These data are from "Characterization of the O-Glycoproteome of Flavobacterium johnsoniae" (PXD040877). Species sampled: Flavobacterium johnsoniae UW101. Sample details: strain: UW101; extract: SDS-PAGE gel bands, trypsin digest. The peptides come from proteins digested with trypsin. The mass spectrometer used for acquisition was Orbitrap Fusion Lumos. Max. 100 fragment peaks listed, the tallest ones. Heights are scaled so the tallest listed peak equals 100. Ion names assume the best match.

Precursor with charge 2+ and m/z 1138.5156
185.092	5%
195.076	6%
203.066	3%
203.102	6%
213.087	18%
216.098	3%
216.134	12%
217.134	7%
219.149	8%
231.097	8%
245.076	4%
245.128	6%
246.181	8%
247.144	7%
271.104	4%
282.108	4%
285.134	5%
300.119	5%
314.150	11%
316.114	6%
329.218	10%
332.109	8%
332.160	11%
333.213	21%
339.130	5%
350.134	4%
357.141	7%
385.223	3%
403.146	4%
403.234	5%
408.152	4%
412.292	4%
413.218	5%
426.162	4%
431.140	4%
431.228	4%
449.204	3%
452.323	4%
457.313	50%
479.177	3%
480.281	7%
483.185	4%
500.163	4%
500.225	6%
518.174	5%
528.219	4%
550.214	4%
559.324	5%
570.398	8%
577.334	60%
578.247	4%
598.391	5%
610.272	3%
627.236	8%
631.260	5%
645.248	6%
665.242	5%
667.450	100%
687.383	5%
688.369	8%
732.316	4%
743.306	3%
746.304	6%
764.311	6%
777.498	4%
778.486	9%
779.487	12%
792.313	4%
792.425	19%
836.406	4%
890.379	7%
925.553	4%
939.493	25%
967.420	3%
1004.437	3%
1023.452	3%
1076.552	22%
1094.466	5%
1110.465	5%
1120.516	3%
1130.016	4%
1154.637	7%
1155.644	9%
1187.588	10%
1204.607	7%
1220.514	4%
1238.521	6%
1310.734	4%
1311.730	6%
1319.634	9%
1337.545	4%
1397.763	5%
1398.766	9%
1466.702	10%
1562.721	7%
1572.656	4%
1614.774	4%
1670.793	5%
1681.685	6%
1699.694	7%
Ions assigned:
* 577.33 = y5
* 939.49 = y8
* 1076.55 = y9
* 333.21 = y3
* 792.43 = y7
* 213.09 = b2-H2O
* 332.16 = PFS internal
* 314.15 = PFS-H2O internal
* 1466.70 = y12
* 1187.59 = y10-NH3
* 1319.63 = y11
* 231.10 = b2
* 688.37 = y6-NH3
* 246.18 = y2
* 1204.61 = y10
* 480.28 = y4
* 1699.69 = b16
* 357.14 = b4-H2O
* 1681.69 = b16-H2O
* 203.10 = a2
* 645.25 = b8-H2O
* 500.23 = QHFS internal
* 687.38 = y6-H2O
* 300.12 = b3-H2O
* 559.32 = y5-H2O
* 1670.79 = y14
* 528.22 = FDQH internal
* 1337.55 = b13
* 792.31 = b9-H2O
* 431.23 = PFSV internal
Candidate peptides: {"(ac)-TSSGSGSGFFDQHFSQPFSVK": 0.85}
PTMs: acetylation on the N-terminus
Precursor error: -0.7 ppm
Intensity explained: 40%
Species: Flavobacterium johnsoniae
Order not shown by the fragments: T1-S2, S3-S7, G8-F9, S15-Q16, V20-K21